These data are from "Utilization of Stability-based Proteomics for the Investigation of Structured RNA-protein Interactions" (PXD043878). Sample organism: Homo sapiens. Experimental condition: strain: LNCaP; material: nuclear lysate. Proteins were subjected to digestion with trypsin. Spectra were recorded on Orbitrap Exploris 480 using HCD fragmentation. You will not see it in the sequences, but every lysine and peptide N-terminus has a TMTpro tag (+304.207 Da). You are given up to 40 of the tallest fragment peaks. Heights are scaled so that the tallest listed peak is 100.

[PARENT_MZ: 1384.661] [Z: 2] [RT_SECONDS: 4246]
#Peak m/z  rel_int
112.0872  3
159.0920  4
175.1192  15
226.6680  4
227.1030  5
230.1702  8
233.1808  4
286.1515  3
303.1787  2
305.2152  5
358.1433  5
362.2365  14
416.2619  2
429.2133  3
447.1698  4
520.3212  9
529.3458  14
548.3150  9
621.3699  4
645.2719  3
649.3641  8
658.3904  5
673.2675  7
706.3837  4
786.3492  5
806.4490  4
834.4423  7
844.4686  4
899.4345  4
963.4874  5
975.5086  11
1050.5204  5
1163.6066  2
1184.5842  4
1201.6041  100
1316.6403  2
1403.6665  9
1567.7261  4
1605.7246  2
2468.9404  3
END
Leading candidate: GWTGQESLSDSDPEMWELLQR
Posterior probability: 99%
Modifications: only the fixed ones
Calculated monoisotopic mass: 2767.3084 Da
Explained intensity: 92%
Bond coverage: 18 of 20
Protein match: Serine hydroxymethyltransferase, mitochondrial (SHMT2, P34897)
Location: 42-62
Taxon: Homo sapiens
Observed mass: 2767.307 Da
Order taken from the database: S9-D10, P13-E14
Peak labels: y9 at 1201.6041 | y1 at 175.1192 | y4 at 529.3458 | b1 at 362.2365 | y7 at 975.5086 | b2 at 548.3150 | y11 at 1403.6665 | a2 at 520.3212 | b3 at 649.3641 | b5 at 834.4423 | internal-PEMWE at 673.2675 | b7 at 1050.5204 | b6 at 963.4874 | internal-PEMWEL at 786.3492 | internal-PEM at 358.1433 | y5 at 658.3904 | internal-PE at 227.1030 | intact tag at 305.2152 | y9-NH3 at 1184.5842 | b4 at 706.3837 | y6 at 844.4686 | internal-EMW at 447.1698 | b12 at 1567.7261 | a5 at 806.4490 | W immonium at 159.0920 | a3 at 621.3699 | R-NH3 immonium at 112.0872 | internal-WEL at 429.2133 | y2-NH3 at 286.1515 | b8 at 1163.6066 | y10 at 1316.6403 | y3 at 416.2619 | y13 at 1605.7246 | y2 at 303.1787